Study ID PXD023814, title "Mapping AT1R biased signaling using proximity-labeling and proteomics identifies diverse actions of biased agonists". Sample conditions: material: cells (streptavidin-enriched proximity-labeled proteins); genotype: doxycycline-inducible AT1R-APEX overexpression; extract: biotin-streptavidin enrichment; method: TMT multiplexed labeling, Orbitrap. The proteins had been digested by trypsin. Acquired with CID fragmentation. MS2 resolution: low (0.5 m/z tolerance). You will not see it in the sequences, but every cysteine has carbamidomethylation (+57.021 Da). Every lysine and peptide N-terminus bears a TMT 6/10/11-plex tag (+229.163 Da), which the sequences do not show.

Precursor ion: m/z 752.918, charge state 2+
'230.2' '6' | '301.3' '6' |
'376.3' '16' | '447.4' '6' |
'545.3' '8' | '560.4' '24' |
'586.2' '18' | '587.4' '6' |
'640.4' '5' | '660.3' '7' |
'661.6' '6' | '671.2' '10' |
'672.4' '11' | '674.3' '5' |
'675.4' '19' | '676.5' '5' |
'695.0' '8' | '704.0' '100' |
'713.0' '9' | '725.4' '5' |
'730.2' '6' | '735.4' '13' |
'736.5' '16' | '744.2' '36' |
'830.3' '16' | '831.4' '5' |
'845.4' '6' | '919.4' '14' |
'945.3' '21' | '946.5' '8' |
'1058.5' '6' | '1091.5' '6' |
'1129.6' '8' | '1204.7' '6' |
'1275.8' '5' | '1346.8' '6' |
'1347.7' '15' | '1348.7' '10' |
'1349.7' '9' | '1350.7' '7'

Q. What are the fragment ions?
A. precursor-H2O^2 = 744.2 | y3 = 560.4 | b7 = 945.3 | y4 = 675.4 | b4 = 586.2 | b6 = 830.3 | y1 = 376.3 | y6 = 919.4 | b7 isotope = 946.5 | b9 = 1129.6 | b8 = 1058.5 | y2 = 447.4 | y8 = 1091.5 | b1 = 301.3 | y9 = 1204.7 | b4 isotope = 587.4 | b6 isotope = 831.4 | y4 isotope = 676.5

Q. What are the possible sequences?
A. ALGDEDDLAK, 99%

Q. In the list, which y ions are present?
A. y1, y2, y3, y4, y6, y8 and y9.

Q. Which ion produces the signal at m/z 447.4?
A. Peak m/z 447.4 -> y2: the last 2 residues (AK), charge 1+.

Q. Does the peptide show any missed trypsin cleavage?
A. The peptide contains none.

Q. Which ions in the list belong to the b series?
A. b1, b4, b6, b7, b8 and b9.